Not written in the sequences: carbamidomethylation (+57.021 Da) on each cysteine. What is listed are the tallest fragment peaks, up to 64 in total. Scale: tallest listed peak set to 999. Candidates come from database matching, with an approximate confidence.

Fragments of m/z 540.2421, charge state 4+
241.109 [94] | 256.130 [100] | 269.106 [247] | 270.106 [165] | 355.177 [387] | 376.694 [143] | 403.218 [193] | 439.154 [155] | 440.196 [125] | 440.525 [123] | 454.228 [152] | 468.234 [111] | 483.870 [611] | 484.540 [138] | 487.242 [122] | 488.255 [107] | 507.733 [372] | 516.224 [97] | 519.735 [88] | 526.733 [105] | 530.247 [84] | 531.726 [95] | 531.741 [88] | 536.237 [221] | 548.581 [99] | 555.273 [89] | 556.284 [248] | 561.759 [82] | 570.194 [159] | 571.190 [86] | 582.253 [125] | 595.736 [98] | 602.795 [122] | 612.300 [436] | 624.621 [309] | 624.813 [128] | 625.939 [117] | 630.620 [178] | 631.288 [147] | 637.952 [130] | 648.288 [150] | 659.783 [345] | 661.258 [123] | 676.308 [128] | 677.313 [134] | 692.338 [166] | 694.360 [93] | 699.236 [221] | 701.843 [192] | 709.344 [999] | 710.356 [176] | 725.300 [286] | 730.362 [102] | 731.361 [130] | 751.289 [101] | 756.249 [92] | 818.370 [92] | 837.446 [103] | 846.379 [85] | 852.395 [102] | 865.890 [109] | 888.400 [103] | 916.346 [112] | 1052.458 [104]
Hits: {"MHEGDEGPGHHHKPGLGEGT(-h2o)P": "about even, 60%", "MHEGDEGPGHHHKPGLGE(-h2o)GTP": "less likely, 20%"}
Same sequence; the site is what is uncertain.
Protein match: Protein S100-A9 (S100A9, P06702); Position in protein: 94-114; Species: Homo sapiens
Fragment ions, assuming the first: 709.344 -> y8, 483.870 -> b13+++, 612.300 -> y7, 725.300 -> b13++, 556.284 -> y11++, 269.106 -> b2, 699.236 -> b6, 403.218 -> internal-HHK, 701.843 -> y14++, 630.620 -> y19+++, 270.106 -> internal-EGT(-h2o), 570.194 -> b5, 439.154 -> internal-HEGD, 454.228 -> internal-PGLGE, 624.813 -> y12++, 676.308 -> y20+++, 661.258 -> b12++, 487.242 -> y15+++, 468.234 -> y14+++, 837.446 -> y9, 852.395 -> y17++, 730.362 -> y15++, 256.130 -> y3, 516.224 -> b14+++, 241.109 -> a2, 756.249 -> b7, 555.273 -> y6

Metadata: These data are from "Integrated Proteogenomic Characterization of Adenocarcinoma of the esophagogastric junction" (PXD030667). Sampled organism(s): Homo sapiens. Enzymatic digestion was performed using trypsin. Mass spectrometer used: autoflex.